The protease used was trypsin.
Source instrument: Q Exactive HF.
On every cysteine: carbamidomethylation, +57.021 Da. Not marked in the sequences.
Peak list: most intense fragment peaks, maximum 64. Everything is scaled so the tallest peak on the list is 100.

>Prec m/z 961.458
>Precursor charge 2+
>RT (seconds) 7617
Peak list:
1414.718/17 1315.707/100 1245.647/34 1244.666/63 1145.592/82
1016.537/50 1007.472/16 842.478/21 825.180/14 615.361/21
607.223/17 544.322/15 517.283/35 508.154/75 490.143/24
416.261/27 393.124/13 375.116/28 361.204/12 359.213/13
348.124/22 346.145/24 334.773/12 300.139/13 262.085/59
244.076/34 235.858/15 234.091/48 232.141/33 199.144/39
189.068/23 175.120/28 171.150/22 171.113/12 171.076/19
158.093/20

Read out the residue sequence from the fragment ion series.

The precursor at m/z 961.458, charge 2+, has a neutral mass of 1920.901 Da.

Series: y; read from: C-terminus; start: water plus a proton (19.018):
y1 175.120: +156.102 = R
y2 232.141: +57.021 = G
y4 416.261: +184.120 = a mass that would fit A + L/I
y5 544.322: +128.061 = Q
y6 615.361: +71.039 = A
y8 842.478: +227.117 = a mass that would fit L/I + N, or Q + V
y10 1016.537: +174.059 = maybe S + S
y11 1145.592: +129.055 = E
y12 1244.666: +99.074 = V
y13 1315.707: +71.041 = A
Taking the last y ion from MH+ leaves 606.20 = a stretch that the mass alone does not identify

The b ladder begins at 1.007 (a proton) and is read from the N-terminus:
b2 262.085: +261.078 = a mass that would fit C(+57.02) + T, or M(+15.99) + N
b3 393.124: +131.039 = M
b4 508.154: +115.030 = D
b5 607.223: +99.069 = V

Putting the steps together: [gap 261.078]MDVAVE[gap 174.059][gap 227.117]AQ[gap 184.120]GR. This is not a full sequence.

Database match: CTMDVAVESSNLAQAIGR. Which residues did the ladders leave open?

Gap 261.078 -> C[+57.0215]T (261.078)
Gap 174.059 -> SS (174.064)
Gap 227.117 -> NL (227.127)
Gap 184.120 -> AI (184.121)
The peptide's calculated mass is 1920.903 Da.

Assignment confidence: 99%
Ions assigned: y(1)-NH3 = 158.093; int(VA) = 171.113; y(1) = 175.120; y(2) = 232.141; a(2) = 234.091; b(2)-H2O = 244.076; b(2) = 262.085; int(MDV) = 346.145; int(TMD) = 348.124; b(3)-H2O = 375.116; b(3) = 393.124; y(4) = 416.261; b(4)-H2O = 490.143; b(4) = 508.154; y(5) = 544.322; b(5) = 607.223; y(6) = 615.361; y(8) = 842.478; y(10) = 1016.537; y(11) = 1145.592; y(12) = 1244.666; y(13) = 1315.707